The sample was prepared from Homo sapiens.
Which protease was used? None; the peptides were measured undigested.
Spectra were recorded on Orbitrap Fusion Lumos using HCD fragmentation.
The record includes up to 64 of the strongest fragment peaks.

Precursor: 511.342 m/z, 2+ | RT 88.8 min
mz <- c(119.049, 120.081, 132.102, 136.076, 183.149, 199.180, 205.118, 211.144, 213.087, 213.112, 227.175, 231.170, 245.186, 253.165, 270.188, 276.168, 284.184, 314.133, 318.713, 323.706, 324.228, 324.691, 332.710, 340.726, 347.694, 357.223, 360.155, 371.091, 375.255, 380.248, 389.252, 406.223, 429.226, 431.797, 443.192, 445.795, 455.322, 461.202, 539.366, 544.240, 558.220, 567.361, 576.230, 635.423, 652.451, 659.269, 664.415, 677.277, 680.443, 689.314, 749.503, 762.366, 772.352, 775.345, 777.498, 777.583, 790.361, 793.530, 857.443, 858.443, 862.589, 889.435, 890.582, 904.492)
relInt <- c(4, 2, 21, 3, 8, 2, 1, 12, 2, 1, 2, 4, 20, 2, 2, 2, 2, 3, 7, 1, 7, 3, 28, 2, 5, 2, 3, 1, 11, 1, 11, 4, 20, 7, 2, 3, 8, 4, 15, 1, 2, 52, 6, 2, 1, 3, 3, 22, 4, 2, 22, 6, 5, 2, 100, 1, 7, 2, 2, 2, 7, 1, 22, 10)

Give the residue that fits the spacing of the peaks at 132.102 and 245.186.
The residue matching the gap of 113.084 is leucine or isoleucine (L/I), residue mass 113.084.

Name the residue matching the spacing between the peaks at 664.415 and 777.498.
The two peaks differ by 113.083; this matches leucine or isoleucine (L/I), residue mass 113.084.

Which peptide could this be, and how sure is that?
LRSPIPLLL [high, 85%]; alternatively IPSRLPLLL [very low, 15%]
More than one sequence is compatible with the scan.

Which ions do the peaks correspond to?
[(132.102, "y1"), (183.149, "internal-PI-CO"), (211.144, "internal-PI"), (227.175, "y2-H2O"), (245.186, "y2"), (253.165, "b2-NH3"), (284.184, "b5++"), (323.706, "b6-H2O++"), (324.228, "internal-IPL"), (332.710, "b6++"), (357.223, "b3"), (380.248, "b7-H2O++"), (389.252, "b7++"), (445.795, "b8++"), (455.322, "y4"), (539.366, "a5"), (567.361, "b5"), (664.415, "b6"), (749.503, "a7"), (777.498, "b7"), (862.589, "a8"), (890.582, "b8")]

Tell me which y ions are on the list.
y1, y2 and y4.

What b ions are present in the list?
b3, b5, b6, b7 and b8.

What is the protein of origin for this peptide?
Uncharacterized protein C1orf54 (C1orf54, Q8WWF1), residues 111 to 119.